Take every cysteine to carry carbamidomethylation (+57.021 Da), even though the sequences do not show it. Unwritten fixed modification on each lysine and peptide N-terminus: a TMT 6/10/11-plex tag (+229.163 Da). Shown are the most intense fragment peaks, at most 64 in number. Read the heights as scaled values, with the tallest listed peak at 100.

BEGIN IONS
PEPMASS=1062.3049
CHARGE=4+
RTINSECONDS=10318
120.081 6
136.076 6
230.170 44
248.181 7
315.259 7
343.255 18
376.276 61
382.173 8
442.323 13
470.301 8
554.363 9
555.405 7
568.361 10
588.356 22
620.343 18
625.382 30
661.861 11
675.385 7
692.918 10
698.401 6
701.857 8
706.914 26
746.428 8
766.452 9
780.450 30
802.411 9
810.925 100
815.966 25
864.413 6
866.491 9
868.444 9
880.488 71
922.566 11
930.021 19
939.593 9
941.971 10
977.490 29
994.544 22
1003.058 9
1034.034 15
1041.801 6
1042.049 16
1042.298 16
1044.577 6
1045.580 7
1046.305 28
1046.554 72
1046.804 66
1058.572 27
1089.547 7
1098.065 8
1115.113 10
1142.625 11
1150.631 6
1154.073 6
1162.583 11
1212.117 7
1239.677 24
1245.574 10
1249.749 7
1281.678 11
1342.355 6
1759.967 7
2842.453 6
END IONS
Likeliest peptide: LVLNRNPVNYFAEVEQIAFDPSNM(ox)PPGIEASPDK 99%
Error: +2.0 ppm
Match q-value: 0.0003
Taxon: Homo sapiens
Fragment assignments: 120.08 -> Imm-F, 136.08 -> Imm-Y, 230.17 -> intact tag, 315.26 -> a1, 343.26 -> b1, 376.28 -> y1, 382.17 -> internal-YFA, 442.32 -> b2, 470.30 -> b6(2+), 555.41 -> b3, 568.36 -> b8(2+), 588.36 -> y3, 620.34 -> y10(2+), 625.38 -> b9(2+), 675.39 -> y4, 698.40 -> b10-17(2+), 706.91 -> b10(2+), 746.43 -> y5, 780.45 -> b11(2+), 815.97 -> b12(2+), 880.49 -> b13(2+), 922.57 -> b6-17, 930.02 -> b14(2+), 939.59 -> b6, 994.54 -> b15(2+), 1045.58 -> y8, 1046.31 -> parent-64(4+), 1046.55 -> parent-64(4+) iso1, 1046.80 -> parent-64(4+) iso2, 1058.57 -> b16(2+), 1115.11 -> b17(2+), 1142.63 -> y9, 1150.63 -> b18(2+), 1239.68 -> y10, 1249.75 -> b9, 1281.68 -> b20(2+), 1759.97 -> b13, 2842.45 -> b23-18

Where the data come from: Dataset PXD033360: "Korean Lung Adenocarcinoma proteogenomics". Material from Homo sapiens was analysed. Sample details: material: lung tissue; clinical group: never-smoker lung adenocarcinoma without EGFR or ALK alteration; extract: tryptic peptides, high-pH reversed-phase fraction, global proteome; fraction: 8. Protein cleavage by trypsin. Acquisition details: instrument Q Exactive, fragmentation HCD.